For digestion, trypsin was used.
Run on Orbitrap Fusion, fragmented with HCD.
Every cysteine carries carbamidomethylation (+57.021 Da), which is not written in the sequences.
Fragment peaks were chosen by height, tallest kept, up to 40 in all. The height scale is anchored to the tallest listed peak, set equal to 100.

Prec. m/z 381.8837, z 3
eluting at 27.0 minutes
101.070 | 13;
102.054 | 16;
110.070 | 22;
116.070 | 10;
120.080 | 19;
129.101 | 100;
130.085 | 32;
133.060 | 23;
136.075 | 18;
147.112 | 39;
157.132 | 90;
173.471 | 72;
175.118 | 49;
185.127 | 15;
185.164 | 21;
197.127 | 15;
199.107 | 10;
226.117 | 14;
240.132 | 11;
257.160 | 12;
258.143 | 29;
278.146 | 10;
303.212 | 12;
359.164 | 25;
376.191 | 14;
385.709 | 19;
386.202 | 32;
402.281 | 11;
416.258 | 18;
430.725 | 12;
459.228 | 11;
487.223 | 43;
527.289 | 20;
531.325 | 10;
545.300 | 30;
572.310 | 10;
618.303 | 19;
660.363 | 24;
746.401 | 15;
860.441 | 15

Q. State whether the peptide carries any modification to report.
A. No, there is none to report.

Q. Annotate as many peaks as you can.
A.
y1-H2O+	129.101
a2+	157.132
y1+	147.112
y1-NH3+	130.085
y2-NH3+	258.143
y5+	618.303
y7+	860.441
y6+	746.401
b2+	185.127
imm. Q	101.070
y7++	430.725
y2-H2O+	257.160

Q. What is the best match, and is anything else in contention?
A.
1. ALVNKDDIQK: confident

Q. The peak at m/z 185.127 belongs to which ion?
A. The identity of the m/z 185.127 peak is b2+: the first 2 residues (AL), charge 1+.

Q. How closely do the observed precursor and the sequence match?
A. The calculated m/z equals 381.8838; accordingly, the error equals -0.2 ppm.